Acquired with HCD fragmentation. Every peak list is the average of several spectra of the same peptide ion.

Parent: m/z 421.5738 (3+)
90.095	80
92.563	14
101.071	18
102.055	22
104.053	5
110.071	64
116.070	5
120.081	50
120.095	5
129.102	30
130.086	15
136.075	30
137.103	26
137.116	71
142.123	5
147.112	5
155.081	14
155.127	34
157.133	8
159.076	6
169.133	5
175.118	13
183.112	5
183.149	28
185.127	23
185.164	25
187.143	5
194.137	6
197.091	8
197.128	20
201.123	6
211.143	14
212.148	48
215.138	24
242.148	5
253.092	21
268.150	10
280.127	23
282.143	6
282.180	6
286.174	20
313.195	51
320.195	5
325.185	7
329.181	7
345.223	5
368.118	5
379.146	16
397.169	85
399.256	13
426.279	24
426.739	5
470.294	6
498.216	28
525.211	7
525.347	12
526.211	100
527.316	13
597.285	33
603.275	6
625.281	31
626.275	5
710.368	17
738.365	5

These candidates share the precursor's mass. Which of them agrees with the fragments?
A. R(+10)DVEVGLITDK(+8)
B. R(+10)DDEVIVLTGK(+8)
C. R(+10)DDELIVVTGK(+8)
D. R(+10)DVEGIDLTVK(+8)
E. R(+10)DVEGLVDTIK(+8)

B, sequence R(+10)DDEVIVLTGK(+8).

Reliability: 0.99
Annotation: [(102.06, "imm. E"), (137.12, "y1-H2O"), (155.13, "y1"), (194.14, "y2-H2O"), (212.15, "y2"), (282.14, "b2"), (313.20, "y3"), (397.17, "b3"), (426.28, "y4"), (498.22, "a4"), (525.35, "y5"), (526.21, "b4"), (597.29, "a5"), (625.28, "b5"), (626.28, "b5 iso1"), (710.37, "a6"), (738.37, "b6")]